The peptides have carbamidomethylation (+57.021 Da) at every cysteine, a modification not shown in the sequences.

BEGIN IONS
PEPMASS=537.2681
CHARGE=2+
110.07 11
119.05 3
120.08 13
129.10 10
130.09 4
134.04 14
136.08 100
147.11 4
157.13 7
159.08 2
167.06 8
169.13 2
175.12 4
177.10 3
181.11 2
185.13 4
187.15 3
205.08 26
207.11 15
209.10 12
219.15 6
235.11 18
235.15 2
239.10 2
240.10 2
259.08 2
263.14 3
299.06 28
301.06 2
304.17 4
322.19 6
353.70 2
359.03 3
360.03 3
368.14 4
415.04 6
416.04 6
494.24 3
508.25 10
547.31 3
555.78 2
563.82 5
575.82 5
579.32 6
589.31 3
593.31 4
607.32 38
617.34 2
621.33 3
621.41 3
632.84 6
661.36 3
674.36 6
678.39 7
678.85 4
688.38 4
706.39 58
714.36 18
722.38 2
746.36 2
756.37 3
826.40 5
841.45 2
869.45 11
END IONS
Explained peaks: 134.04 is y1 | 205.08 is y2 | 368.14 is y3 | 209.10 is b2 | 322.19 is b3 | 508.25 is b5 | 607.32 is b6 | 706.39 is b7 | 353.70 is b7^2 | 869.45 is b8 | 304.17 is b3-H2O | 589.31 is b6-H2O | 688.38 is b7-H2O | 181.11 is a2 | 579.32 is a6 | 678.39 is a7 | 157.13 is AI-CO internal | 185.13 is AI internal | 207.11 is YA-CO internal | 235.11 is YA internal | 235.15 is VY-CO internal | 263.14 is VY internal | 110.07 is H immonium | 136.08 is Y immonium
Suggested sequence: HAIGEVVYAD
Assignment confidence: firm
Also possible: -
Molecular formula: C48H72N12O16
Theoretical neutral mass: 1072.5189 Da
Precursor error: +2.5 ppm
Explained intensity: 65%
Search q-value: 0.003
Neutral mass: 1072.522 Da
Termini: one end was not made by the enzyme
Residues the ladder does not order: H1-A2, G4-E5

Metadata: The study's record names Homo sapiens and Burkholderia thailandensis. Sample details: extract: total lysate (input); fraction: gel band 9. Protease used: trypsin. Acquisition instrument: Q Exactive.